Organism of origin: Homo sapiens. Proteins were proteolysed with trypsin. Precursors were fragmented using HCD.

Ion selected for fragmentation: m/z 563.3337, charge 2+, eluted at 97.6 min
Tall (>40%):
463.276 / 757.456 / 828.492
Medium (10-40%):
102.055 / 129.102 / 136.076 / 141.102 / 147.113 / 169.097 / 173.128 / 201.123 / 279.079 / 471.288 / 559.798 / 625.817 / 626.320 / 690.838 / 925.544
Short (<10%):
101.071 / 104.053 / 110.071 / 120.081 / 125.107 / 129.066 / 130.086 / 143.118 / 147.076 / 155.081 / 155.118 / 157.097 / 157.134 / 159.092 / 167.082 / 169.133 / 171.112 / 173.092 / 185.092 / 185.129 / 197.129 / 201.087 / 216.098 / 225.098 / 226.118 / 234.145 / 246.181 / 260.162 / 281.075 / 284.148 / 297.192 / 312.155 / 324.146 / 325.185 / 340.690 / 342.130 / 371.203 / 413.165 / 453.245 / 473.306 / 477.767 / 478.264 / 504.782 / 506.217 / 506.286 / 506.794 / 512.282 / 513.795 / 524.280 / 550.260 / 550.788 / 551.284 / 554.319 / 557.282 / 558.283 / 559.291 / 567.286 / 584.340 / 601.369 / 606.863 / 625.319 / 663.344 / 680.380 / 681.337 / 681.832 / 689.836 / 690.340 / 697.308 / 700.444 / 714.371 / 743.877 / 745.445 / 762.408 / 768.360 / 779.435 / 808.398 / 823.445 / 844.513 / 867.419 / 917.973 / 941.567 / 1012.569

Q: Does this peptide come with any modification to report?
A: The answer is no.

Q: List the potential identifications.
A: LSPAGVQNLVK [99%]

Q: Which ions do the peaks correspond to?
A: y1+ at 147.113, y2+ at 246.181, y4+ at 473.306, y5+ at 601.369, y7+ at 757.456, y8+ at 828.492, y9+ at 925.544, y9++ at 463.276, y10+ at 1012.569, y10++ at 506.794, b2+ at 201.123, y1-H2O+ at 129.102, y1-NH3+ at 130.086, y5-NH3+ at 584.340, a2+ at 173.128, internal-AG at 129.066, internal-PA-CO at 141.102, internal-GV at 157.097, internal-SP-H2O at 167.082, internal-PA at 169.097, internal-SP at 185.092, internal-PAG at 226.118, internal-PAGV at 325.185, internal-PAGVQ at 453.245, internal-PAGVQN at 567.286, immonium Q at 101.071

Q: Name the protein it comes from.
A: NAD(P) transhydrogenase, mitochondrial (NNT, Q13423), residues 74 to 84.

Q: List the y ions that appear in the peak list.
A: y1, y2, y4, y5, y7, y8, y9 and y10.

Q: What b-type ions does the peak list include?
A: b2.

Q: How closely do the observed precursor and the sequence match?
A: Error in ppm: -2.2 (calculated m/z 563.3350).